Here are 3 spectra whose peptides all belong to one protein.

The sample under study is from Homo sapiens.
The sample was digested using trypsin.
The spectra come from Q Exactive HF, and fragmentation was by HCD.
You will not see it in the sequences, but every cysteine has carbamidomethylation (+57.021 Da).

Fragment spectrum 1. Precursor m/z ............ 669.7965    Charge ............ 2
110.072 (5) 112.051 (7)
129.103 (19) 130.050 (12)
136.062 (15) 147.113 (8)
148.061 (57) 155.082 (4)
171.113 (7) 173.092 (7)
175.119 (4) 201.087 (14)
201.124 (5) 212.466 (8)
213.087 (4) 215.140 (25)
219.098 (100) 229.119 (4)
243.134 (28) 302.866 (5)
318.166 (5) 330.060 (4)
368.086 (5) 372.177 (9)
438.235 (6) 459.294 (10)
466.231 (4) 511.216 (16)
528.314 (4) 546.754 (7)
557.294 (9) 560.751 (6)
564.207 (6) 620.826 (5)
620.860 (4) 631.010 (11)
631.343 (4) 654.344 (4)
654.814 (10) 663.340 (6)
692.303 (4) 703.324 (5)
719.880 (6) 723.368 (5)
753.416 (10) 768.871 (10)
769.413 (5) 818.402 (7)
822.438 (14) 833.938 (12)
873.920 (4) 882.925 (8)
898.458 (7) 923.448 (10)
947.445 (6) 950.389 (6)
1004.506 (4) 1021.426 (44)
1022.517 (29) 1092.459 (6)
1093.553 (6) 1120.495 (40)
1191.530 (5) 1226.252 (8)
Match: AES(ph)PVKEEAVAE (99%)
Explained peaks: 219.098 [y2]; 148.061 [y1]; 1021.426 [b9]; 1120.495 [b10]; 1022.517 [b10-H3PO4]; 511.216 [b9 2+]; 201.087 [b2]; 130.050 [y1-H2O]; 923.448 [b9-H3PO4]; 173.092 [a2]; 171.113 [internal AV]; 950.389 [b8]; 560.751 [b10 2+]; 1093.553 [b11-H3PO4]; 564.207 [b5]; 1191.530 [b11]; 368.086 [b3]; 318.166 [y3]; 723.368 [b7-H3PO4]; 466.231 [b5-H3PO4]; 654.344 [internal PVKEEA]; 692.303 [b6]

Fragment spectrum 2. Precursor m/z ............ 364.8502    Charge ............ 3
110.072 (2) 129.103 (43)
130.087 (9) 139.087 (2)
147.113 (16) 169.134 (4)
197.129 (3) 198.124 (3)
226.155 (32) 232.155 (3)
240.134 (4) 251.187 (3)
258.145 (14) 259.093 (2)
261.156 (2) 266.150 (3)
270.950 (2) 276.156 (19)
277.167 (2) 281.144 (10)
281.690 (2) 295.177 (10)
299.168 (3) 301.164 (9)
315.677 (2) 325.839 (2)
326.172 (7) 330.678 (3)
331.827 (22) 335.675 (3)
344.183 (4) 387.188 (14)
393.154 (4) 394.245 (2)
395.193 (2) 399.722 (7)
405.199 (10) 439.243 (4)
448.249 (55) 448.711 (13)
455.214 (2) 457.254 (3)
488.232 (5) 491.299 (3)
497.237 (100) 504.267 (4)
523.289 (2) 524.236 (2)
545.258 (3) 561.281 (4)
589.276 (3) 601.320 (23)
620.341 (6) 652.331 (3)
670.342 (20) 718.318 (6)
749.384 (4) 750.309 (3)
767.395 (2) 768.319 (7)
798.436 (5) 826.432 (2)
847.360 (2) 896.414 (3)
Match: VPKS(ph)PVEEK (99%)
Explained peaks: 497.237 [y8 2+]; 448.249 [y8-H3PO4 2+]; 129.103 [y1-H2O]; 226.155 [internal PK]; 601.320 [y5]; 331.827 [y8 3+]; 276.156 [y2]; 147.113 [y1]; 387.188 [y3-H2O]; 258.145 [y2-H2O]; 448.711 [y7 2+]; 405.199 [y3]; 130.087 [y1-NH3]; 301.164 [y5 2+]; 399.722 [y7-H3PO4 2+]; 768.319 [y6]; 326.172 [internal PVE]; 718.318 [internal PKS(ph)PVE]; 488.232 [y8-H2O 2+]; 798.436 [y7-H3PO4]; 561.281 [a5]; 169.134 [a2]; 393.154 [internal PKS(ph)]; 504.267 [y4]; 896.414 [y7]; 589.276 [b5]; 491.299 [b5-H3PO4]; 750.309 [y6-H2O]; 197.129 [b2]; 455.214 [internal PVEE]; 394.245 [b4-H3PO4]; 259.093 [internal EE]

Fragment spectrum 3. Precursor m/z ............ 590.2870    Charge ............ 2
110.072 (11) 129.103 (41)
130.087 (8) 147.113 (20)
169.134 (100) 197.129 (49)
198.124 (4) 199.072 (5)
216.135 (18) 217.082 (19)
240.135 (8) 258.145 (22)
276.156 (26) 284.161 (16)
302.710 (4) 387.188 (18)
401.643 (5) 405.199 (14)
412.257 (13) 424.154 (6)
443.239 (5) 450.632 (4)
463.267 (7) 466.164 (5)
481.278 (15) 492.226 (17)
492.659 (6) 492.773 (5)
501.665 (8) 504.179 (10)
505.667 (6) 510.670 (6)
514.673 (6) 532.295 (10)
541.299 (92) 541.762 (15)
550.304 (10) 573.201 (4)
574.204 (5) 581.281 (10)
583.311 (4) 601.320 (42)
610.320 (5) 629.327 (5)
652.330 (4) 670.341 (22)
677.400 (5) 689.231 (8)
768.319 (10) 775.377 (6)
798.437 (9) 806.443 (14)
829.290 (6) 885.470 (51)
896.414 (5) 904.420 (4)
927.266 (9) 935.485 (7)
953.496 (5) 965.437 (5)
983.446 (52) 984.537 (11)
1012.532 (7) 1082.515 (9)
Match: PVSKS(ph)PVEEK (99%)
Explained peaks: 169.134 [a2]; 541.299 [precursor-H3PO4 2+]; 983.446 [y8]; 885.470 [y8-H3PO4]; 197.129 [b2]; 601.320 [y5]; 129.103 [y1-H2O]; 276.156 [y2]; 258.145 [y2-H2O]; 670.341 [y6-H3PO4]; 147.113 [y1]; 387.188 [y3-H2O]; 216.135 [internal SK]; 492.226 [y8 2+]; 284.161 [b3]; 481.278 [b5-H3PO4]; 541.762 [y9 2+]; 806.443 [b8-H3PO4]; 405.199 [y3]; 412.257 [b4]; 984.537 [y9-H3PO4]; 581.281 [precursor-H2O 2+]; 768.319 [y6]; 798.437 [y7-H3PO4]; 1082.515 [y9]; 130.087 [y1-NH3]; 935.485 [b9-H3PO4]; 775.377 [b7]; 443.239 [y8-H3PO4 2+]; 965.437 [y8-H2O]; 896.414 [y7]; 492.773 [y9-H3PO4 2+]; 677.400 [b7-H3PO4]; 904.420 [b8]; 583.311 [y5-H2O]; 198.124 [internal SK-H2O]

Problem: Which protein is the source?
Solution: Neurofilament medium polypeptide (NEFM, P07197).

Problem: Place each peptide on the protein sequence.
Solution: VPKSPVEEK (617-625), PVSKSPVEEK (668-677), AESPVKEEAVAE (734-745).

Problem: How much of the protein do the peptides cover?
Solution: 31 of 916 residues; coverage 3%.